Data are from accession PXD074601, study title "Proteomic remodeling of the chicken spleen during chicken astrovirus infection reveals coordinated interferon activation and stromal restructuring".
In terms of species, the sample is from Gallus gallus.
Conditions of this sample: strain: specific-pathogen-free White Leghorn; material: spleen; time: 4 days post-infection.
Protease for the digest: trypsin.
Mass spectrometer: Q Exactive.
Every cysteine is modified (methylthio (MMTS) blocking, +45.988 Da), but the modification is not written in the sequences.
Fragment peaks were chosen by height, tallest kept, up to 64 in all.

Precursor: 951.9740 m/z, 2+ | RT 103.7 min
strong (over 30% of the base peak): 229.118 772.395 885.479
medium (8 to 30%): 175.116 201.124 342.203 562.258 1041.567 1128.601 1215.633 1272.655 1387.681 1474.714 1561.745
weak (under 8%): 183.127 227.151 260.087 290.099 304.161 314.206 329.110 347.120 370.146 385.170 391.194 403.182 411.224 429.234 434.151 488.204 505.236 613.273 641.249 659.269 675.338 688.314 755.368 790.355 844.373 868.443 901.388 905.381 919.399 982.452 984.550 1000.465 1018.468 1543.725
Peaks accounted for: 201.12 = a_2, 229.12 = b_2, 260.09 = SDG internal, 290.10 = SSD internal, 304.16 = y_2, 314.21 = a_3, 342.20 = b_3, 347.12 = SSDG internal, 391.19 = y_3, 403.18 = ISSD internal, 411.22 = b_4-18, 429.23 = b_4, 505.24 = y_4, 562.26 = y_5, 675.34 = y_6, 688.31 = b_7, 755.37 = y_7-17, 772.40 = y_7, 844.37 = b_9-18, 885.48 = y_8, 901.39 = b_10-18, 919.40 = b_10, 984.55 = y_9, 1000.47 = b_11-18, 1018.47 = b_11, 1041.57 = y_10, 1128.60 = y_11, 1215.63 = y_12, 1272.66 = y_13, 1387.68 = y_14, 1474.71 = y_15, 1543.73 = y_16-18, 1561.75 = y_16
Call: DLISSDGSSGVLPIGNSER
Match confidence: 99%
Next best: none found
Modified residues: none
Explained intensity: 92%
Cleavages seen: 16 of 18
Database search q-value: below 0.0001
Precursor neutral mass: 1901.933 Da
Residues the ladder does not order: D1-L2, E18-R19